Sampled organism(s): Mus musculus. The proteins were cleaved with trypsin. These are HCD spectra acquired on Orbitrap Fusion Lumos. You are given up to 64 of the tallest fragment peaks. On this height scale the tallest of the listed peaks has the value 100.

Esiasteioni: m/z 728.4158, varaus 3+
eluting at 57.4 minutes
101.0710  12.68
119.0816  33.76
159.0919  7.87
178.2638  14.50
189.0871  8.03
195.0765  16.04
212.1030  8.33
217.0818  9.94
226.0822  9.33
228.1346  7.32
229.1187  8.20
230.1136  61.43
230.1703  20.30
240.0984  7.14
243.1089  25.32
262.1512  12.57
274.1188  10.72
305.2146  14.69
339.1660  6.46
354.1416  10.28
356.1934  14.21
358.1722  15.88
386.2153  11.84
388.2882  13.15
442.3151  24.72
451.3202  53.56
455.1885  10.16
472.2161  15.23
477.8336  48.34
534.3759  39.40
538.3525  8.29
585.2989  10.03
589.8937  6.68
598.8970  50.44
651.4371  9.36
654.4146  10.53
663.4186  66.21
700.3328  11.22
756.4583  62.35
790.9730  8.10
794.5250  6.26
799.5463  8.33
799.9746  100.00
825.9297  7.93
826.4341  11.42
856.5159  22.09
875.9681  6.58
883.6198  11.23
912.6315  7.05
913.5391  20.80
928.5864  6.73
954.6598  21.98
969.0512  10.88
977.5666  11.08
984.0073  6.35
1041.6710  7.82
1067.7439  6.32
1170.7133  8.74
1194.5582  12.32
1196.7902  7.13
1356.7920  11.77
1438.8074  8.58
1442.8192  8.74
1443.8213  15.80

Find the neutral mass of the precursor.
The calculation (m/z − 1.00728) × 3 returns 2182.226 Da.

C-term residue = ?
K (lysine).

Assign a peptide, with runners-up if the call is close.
{"TQQNLSWEEIAK(+304.21)K(+304.21)": "99%"}

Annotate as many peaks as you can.
799.9746 (y8++) | 663.4186 (y6++) | 756.4583 (y7++) | 230.1136 (b2) | 451.3202 (y1) | 598.8970 (y5++) | 477.8336 (y3++) | 534.3759 (y4++) | 243.1089 (internal QN) | 442.3151 (y2++) | 856.5159 (y9++) | 954.6598 (y3) | 913.5391 (y10++) | 358.1722 (b3) | 472.2161 (b4) | 305.2146 (tag ion) | 356.1934 (internal QNL) | 101.0710 (immonium Q) | 883.6198 (y2) | 977.5666 (y11++) | 969.0512 (y11-NH3++) | 274.1188 (internal SW) | 654.4146 (y6-H2O++) | 455.1885 (b4-NH3) | 585.2989 (b5) | 212.1030 (b2-H2O) | 790.9730 (y8-H2O++) | 159.0919 (immonium W) | 228.1346 (internal NL) | 1196.7902 (y5) | 589.8937 (y5-H2O++) | 1067.7439 (y4)

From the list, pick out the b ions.
b2, b3, b4 and b5.

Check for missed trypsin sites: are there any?
Number missed: 1, directly after K12.

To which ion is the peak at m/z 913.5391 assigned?
The peak at m/z 913.5391 belongs to y10++, i.e. the last 10 residues (NLSWEEIAKK), charge 2+.

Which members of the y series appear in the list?
y1, y2, y3, y4, y5, y6, y7, y8, y9, y10 and y11.